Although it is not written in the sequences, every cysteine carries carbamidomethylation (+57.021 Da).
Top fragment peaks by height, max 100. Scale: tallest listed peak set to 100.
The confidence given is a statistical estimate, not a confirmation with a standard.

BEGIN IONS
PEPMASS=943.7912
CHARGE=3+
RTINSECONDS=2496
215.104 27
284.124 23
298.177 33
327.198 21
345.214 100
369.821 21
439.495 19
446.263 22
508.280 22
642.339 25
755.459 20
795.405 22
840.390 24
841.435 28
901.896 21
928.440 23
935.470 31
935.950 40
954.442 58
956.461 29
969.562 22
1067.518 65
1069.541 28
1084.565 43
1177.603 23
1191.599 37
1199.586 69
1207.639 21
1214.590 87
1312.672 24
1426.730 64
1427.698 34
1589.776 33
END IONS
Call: VDSVQINGMDIDTNIFLNMNSYPTK
Reliability: 0.90
PTMs: none
Molecular formula: C122H193N31O42S2
Error: +5.5 ppm
Explained intensity: 41%
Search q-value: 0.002
Measured neutral mass: 2828.352 Da
Interpreted peaks:
- 345.21: y3
- 508.28: y4
- 840.39: y7
- 954.44: y8
- 1067.52: y9
- 1214.59: y10
- 215.10: b2
- 642.34: b6
- 327.20: y3-H2O
- 284.12: b3-H2O
- 795.41: b8-H2O

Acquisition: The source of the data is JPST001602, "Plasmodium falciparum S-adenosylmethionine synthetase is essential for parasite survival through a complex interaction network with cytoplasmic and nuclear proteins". Recorded for this sample: organism: Plasmodium falciparum; strain: NF54; extract: streptavidin pull-down of biotinylated proteins; method: nanoLC-MS/MS Orbitrap Exploris 480 DDA positive mode. Digested with trypsin. Fragmentation method: HCD.